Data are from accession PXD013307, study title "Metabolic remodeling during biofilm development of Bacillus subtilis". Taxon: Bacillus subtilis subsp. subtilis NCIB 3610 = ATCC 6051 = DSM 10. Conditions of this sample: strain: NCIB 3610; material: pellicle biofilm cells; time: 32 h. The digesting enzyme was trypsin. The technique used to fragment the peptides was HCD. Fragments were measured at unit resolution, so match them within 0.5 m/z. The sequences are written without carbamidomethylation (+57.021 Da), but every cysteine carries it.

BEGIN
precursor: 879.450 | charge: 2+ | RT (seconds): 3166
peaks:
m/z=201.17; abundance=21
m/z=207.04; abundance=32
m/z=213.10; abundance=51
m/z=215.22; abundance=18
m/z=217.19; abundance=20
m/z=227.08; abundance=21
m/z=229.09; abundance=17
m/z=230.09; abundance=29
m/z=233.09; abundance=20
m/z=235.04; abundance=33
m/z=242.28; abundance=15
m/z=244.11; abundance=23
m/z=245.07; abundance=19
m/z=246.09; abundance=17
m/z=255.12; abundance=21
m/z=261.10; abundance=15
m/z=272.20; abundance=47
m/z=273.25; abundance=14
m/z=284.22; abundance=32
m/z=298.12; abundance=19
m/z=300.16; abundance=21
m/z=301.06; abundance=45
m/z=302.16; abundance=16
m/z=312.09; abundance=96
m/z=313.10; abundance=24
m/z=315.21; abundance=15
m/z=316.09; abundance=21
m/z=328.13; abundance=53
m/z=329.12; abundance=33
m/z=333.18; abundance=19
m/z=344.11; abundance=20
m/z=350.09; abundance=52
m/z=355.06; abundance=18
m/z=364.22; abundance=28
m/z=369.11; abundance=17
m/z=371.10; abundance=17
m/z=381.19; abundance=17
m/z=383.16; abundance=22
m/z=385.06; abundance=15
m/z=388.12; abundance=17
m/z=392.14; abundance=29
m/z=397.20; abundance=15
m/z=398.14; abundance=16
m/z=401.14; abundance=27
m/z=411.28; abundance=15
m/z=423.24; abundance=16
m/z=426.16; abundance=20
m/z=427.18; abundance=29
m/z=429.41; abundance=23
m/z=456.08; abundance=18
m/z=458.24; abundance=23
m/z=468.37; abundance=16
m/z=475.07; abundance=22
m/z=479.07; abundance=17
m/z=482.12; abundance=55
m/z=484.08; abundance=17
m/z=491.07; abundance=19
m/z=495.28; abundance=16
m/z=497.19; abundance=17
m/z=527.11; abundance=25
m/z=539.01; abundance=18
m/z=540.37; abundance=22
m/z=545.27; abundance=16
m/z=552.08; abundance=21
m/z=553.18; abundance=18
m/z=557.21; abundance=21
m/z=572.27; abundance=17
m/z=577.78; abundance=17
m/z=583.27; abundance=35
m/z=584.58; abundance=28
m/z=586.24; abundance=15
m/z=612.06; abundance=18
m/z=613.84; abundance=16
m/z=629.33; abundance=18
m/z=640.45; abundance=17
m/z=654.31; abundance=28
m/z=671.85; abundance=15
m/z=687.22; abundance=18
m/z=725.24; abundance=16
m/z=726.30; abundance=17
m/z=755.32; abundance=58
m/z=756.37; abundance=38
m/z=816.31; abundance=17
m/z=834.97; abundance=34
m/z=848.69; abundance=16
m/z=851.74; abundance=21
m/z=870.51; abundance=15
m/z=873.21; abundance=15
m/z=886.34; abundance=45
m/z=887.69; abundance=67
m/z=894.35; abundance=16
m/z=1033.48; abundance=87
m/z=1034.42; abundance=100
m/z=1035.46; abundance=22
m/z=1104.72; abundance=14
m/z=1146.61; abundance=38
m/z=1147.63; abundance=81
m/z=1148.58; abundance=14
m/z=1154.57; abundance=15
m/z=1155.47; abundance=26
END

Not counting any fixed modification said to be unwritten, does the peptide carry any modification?
No modification to report.

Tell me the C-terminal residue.
Arginine, i.e. R.

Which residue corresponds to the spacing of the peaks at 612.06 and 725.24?
The distance between the peaks is 113.18, which fits the residue mass of leucine or isoleucine (L/I), 113.08.

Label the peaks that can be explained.
y9: 1033.48
y7: 755.32
y4: 482.12
y2: 272.20
y8: 886.34
b3: 301.06
y10: 1146.61
y5: 583.27
y6: 654.31
y2-NH3: 255.12
b6: 612.06
b4-NH3: 381.19
b7: 725.24
b4: 398.14
p-H2O²⁺: 870.51
y3: 385.06

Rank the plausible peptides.
GQDPDVLFMTATPIPR
Estimated confidence: near certain
Alternative assignments: none found